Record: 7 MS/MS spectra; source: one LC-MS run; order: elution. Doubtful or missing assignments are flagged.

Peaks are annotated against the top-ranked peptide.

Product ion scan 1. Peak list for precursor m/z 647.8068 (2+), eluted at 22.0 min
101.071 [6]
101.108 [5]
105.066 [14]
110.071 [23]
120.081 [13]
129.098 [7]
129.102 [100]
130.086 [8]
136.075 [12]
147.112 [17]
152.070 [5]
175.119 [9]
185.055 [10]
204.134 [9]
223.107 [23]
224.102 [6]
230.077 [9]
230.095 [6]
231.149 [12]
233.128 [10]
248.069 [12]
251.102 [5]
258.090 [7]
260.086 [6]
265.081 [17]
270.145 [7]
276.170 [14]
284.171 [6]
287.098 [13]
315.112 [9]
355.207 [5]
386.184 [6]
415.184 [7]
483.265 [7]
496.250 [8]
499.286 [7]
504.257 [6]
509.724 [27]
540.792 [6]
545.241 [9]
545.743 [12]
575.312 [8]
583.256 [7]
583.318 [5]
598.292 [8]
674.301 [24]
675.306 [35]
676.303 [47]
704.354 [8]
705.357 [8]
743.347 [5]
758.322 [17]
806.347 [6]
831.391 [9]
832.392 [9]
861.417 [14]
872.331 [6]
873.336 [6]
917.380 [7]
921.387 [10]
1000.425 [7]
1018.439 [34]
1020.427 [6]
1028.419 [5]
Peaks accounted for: 147.11 y1 +K, 355.21 y3 +HA, 483.27 y5 +GA, 598.29 y6 +D, 758.32 y7 +C(+57.02), 921.39 y8 +Y, 1018.44 y9 +P, 509.72 y9++, 583.26 y10++ +F, 276.17 b2 +KF, 129.10 y1-H2O, 130.09 y1-NH3, 1000.43 y9-H2O, 101.11 a1, 110.07 immonium H, 120.08 immonium F, 136.08 immonium Y
Proposed peptides:
1. KFPYC(+57.02)DGAHAK via the M+1 peak (0.99)
Formula: C58H84N16O16S; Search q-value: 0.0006

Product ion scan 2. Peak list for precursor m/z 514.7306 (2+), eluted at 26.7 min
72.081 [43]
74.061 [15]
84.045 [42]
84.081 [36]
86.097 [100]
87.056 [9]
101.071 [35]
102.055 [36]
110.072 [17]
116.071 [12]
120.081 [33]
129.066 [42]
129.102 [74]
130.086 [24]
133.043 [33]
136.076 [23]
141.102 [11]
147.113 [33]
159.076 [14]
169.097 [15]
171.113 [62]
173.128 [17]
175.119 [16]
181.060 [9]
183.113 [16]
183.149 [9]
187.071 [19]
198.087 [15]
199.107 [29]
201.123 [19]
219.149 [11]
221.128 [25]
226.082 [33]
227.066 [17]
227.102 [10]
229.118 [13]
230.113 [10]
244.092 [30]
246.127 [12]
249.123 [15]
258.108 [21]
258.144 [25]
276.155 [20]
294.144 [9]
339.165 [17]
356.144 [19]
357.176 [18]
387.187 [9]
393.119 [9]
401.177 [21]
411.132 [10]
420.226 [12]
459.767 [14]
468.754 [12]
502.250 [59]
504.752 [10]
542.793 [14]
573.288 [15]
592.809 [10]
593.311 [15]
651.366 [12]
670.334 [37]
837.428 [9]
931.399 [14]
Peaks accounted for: 147.11 y1 +K, 420.23 y3 +C(+57.02)I, 931.40 y7, 199.11 b2 +PT, 129.10 y1-H2O, 130.09 y1-NH3, 171.11 a2, 393.12 int(C(+57.02)SY-H2O), 411.13 int(C(+57.02)SY), 74.06 immonium T, 84.08 immonium K-NH3, 86.10 immonium L/I, 133.04 immonium C(cam), 136.08 immonium Y
Proposed peptides:
1. PTC(+57.02)SYC(+57.02)IK (0.60)

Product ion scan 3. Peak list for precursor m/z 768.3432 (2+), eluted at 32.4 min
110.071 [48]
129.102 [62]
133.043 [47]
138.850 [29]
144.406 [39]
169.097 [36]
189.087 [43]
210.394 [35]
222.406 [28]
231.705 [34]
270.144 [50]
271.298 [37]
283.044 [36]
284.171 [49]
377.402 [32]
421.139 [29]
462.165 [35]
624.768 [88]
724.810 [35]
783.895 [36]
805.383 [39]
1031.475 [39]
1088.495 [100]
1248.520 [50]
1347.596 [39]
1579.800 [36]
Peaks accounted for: 284.17 y2 +HK, 805.38 y7, 1031.48 y9 +PE, 1088.50 y10 +G, 1248.52 y11 +C(+57.02), 624.77 y11++, 1347.60 y12 +V, 189.09 b2 +ST, 129.10 y1-H2O, 270.14 b3-H2O, 110.07 immonium H, 133.04 immonium C(cam)
Proposed peptides:
1. STVC(+57.02)GPESFTADHK (0.90)
Formula: C64H98N18O24S; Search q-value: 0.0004

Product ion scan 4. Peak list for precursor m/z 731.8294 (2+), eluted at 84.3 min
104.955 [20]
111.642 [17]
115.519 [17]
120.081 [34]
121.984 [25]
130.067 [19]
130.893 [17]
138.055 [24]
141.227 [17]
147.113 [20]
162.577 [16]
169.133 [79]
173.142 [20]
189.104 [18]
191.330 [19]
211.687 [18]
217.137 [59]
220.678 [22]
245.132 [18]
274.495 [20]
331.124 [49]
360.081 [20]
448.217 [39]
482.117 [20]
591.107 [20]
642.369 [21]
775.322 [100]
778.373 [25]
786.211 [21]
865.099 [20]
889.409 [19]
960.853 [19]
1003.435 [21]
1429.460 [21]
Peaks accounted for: 147.11 y1 +K, 448.22 y3 +WD, 775.32 y6 +PDD, 1003.44 y8 +DI, 245.13 b2 +LM, 217.14 a2, 331.12 int(SQD)
Proposed peptides:
1. LMSQDIPDDWDK (0.80)

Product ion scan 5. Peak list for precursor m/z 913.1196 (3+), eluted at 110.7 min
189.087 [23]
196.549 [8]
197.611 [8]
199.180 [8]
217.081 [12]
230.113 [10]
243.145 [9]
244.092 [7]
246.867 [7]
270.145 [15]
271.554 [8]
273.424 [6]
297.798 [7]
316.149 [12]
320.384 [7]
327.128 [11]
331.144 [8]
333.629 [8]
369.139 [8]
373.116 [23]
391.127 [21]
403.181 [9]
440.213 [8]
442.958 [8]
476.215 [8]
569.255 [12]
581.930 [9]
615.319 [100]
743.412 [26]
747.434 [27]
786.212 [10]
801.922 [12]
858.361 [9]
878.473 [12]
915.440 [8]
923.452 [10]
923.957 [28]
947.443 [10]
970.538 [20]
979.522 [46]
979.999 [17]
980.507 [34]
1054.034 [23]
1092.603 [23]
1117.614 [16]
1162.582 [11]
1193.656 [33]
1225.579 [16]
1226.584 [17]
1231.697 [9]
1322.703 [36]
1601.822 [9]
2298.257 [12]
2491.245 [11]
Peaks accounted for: 615.32 y5, 743.41 y6 +K, 970.54 y8 +NL, 1117.61 y9 +F, 1601.82 y13, 923.45 y15++ +DE, 980.00 y16++ +I, 1225.58 y20++, 189.09 b2 +ST, 403.18 b4 +VD, 270.15 b3-H2O, 316.15 int(TVD), 980.51 y16++ iso1
Proposed peptides:
1. STVDTQFIDENQELFNLKPTQNR (0.90)
Formula: C118H185N33O42; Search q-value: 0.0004

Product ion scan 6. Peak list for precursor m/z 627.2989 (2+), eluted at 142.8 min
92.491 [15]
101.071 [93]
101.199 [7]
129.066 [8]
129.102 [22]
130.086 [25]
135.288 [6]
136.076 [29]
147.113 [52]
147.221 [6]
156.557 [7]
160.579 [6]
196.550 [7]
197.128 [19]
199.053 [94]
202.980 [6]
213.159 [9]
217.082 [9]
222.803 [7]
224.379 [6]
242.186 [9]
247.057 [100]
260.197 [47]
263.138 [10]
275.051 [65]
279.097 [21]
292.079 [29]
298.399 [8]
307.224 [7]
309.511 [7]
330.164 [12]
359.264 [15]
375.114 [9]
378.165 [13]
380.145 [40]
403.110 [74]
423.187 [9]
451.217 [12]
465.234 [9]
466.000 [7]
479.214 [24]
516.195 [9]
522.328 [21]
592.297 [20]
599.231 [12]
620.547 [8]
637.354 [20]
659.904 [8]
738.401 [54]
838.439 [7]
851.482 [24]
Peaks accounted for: 147.11 y1 +K, 260.20 y2 +I, 359.26 y3 +V, 522.33 y4 +Y, 637.35 y5 +D, 738.40 y6 +T, 851.48 y7 +L, 275.05 b2 +C(+39.99)M, 403.11 b3 +Q, 516.20 b4 +L, 129.10 y1-H2O, 130.09 y1-NH3, 242.19 y2-H2O, 599.23 b5-H2O, 247.06 a2, 375.11 a3, 213.16 int(VI), 217.08 int(TD), 263.14 int(YV), 279.10 int(DY), 330.16 int(LTD), 378.17 int(DYV), 380.15 int(TDY), 479.21 int(TDYV), 101.07 immonium Q, 136.08 immonium Y
Proposed peptides:
1. C(+39.99)MQLTDYVIK (0.75)

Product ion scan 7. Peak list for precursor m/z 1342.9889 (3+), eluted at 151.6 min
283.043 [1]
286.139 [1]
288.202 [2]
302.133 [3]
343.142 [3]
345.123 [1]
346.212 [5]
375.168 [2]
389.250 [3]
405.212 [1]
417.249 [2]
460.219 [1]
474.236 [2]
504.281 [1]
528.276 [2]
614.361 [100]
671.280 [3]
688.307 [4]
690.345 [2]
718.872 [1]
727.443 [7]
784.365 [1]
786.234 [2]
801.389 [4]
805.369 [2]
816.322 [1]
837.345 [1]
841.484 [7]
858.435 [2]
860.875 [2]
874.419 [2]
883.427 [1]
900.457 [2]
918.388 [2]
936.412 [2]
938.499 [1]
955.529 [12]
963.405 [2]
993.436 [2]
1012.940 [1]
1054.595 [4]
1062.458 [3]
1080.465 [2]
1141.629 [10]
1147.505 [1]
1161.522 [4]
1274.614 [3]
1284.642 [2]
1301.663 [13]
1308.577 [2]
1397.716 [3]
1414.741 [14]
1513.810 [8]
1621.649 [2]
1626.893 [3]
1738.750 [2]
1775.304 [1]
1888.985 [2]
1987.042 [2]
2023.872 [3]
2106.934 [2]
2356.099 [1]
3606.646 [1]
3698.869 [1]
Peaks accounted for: 288.20 y2 +LR, 389.25 y3 +T, 614.36 y5 +PQ, 727.44 y6 +I, 841.48 y7 +N, 955.53 y8 +N, 1054.60 y9 +V, 1141.63 y10 +S, 1301.66 y11 +C(+57.02), 1414.74 y12 +L, 1513.81 y13 +V, 1626.89 y14 +L, 1987.04 y17 +VC(+57.02)T, 346.21 b3 +FVV, 417.25 b4 +A, 504.28 b5 +S, 690.35 b7 +GE, 805.37 b8 +D, 938.50 y8-NH3, 1284.64 y11-NH3, 1397.72 y12-NH3, 286.14 int(VDA), 302.13 int(SVD), 375.17 int(C(+57.02)TL), 460.22 int(VVC(+57.02)T), 474.24 int(VC(+57.02)TL)
Proposed peptides:
1. FVVASGEDM(+15.99)GSVEDESVDAVVC(+57.02)TLVLC(+57.02)SVNNIPQTLR via the M+1 peak (0.90)
Formula: C169H277N45O62S3; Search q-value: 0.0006

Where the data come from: The biological material was derived from Sparus aurata. Conditions of this sample: material: liver; trial: net handling; time: 45 days. Protease used: trypsin. Instrument for these spectra: Q Exactive.